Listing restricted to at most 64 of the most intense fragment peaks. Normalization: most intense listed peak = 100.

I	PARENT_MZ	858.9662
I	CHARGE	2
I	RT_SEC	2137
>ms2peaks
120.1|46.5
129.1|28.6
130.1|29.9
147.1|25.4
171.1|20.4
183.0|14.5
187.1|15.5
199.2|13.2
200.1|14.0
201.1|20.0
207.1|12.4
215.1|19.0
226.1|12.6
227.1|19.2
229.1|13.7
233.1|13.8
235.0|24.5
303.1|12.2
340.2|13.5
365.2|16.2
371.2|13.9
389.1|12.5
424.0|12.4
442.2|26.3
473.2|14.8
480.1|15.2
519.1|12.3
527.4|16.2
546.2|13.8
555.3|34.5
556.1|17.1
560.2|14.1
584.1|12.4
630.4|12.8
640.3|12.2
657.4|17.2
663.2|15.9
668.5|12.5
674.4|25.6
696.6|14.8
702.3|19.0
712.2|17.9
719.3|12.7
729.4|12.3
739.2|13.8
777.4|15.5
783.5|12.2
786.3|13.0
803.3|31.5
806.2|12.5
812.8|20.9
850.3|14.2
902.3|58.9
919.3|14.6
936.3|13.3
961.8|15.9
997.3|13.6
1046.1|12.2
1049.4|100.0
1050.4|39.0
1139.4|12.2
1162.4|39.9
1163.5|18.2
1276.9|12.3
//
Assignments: 303.1 is y3, 473.2 is y5, 560.2 is y6, 674.4 is y7, 803.3 is y8, 902.3 is y9, 1049.4 is y10, 1162.4 is y11, 171.1 is b2, 371.2 is b4, 442.2 is b5, 555.3 is b6, 668.5 is b7, 215.1 is y2-NH3, 424.0 is b5-H2O, 1139.4 is b11-H2O, 527.4 is a6, 640.3 is a7, 120.1 is Imm-F, 556.1 is b6 13C, 1050.4 is y10 13C, 1163.5 is y11 13C
Plausible peptides: {"GLEAALIFVENSGLAGR": "99%"}
Error: -1.6 ppm
Explained intensity: 48%
Observed mass: 1715.918 Da
Order not fixed by the main ion series: G1-L2, E3-A4, G13-L14, A15-R17

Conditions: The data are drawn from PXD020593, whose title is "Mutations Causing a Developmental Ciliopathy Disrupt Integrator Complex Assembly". Organisms in this study: Drosophila melanogaster and Homo sapiens. Sample conditions: strain: S2. Digestion was done with trypsin. Data were collected on Orbitrap Fusion. Fragments were measured at unit resolution, so match them within 0.5 m/z.